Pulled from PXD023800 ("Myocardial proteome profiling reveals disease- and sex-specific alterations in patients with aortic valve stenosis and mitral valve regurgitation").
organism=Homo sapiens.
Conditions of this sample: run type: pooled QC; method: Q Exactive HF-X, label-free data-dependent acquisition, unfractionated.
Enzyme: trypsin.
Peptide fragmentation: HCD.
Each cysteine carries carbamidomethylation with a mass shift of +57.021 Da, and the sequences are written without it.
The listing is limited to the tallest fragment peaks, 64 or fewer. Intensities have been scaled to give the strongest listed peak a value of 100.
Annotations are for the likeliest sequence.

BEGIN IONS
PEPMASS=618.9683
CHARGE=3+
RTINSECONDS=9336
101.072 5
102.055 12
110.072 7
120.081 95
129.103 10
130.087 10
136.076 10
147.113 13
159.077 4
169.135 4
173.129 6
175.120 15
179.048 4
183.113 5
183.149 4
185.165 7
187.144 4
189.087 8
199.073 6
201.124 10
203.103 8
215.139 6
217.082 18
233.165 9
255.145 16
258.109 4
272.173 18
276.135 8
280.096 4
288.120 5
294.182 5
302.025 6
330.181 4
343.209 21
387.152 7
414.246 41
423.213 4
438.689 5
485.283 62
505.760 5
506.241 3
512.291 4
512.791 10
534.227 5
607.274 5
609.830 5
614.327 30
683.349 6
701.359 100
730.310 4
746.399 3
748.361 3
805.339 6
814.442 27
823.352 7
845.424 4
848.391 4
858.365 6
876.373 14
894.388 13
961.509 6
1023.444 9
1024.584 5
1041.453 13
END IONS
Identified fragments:
m/z 175.12: y1
m/z 272.17: y2
m/z 343.21: y3
m/z 414.25: y4
m/z 485.28: y5
m/z 614.33: y6
m/z 701.36: y7
m/z 814.44: y8
m/z 961.51: y9
m/z 203.10: b2
m/z 607.27: b5
m/z 823.35: b7
m/z 894.39: b8
m/z 1041.45: b9
m/z 255.15: y2-NH3
m/z 683.35: y7-H2O
m/z 805.34: b7-H2O
m/z 876.37: b8-H2O
m/z 1023.44: b9-H2O
m/z 159.08: SA internal
m/z 173.13: IS-CO internal
m/z 183.11: IS-H2O internal
m/z 189.09: ES-CO internal
m/z 199.07: ES-H2O internal
m/z 201.12: IS internal
m/z 217.08: ES internal
m/z 258.11: QE internal
m/z 276.14: FQ internal
m/z 288.12: ESA internal
m/z 387.15: QEE internal
m/z 101.07: imm(Q)
m/z 102.06: imm(E)
m/z 120.08: imm(F)
First choice: TTFQEESAFISEAAAPR (confidence 99%)
Formula: C81H123N21O29 | Calculated mass: 1853.8796 Da | Precursor mass error: +1.9 ppm | Explained intensity: 78% | Protein: Xin actin-binding repeat-containing protein 2 (XIRP2, A4UGR9) | Species: Homo sapiens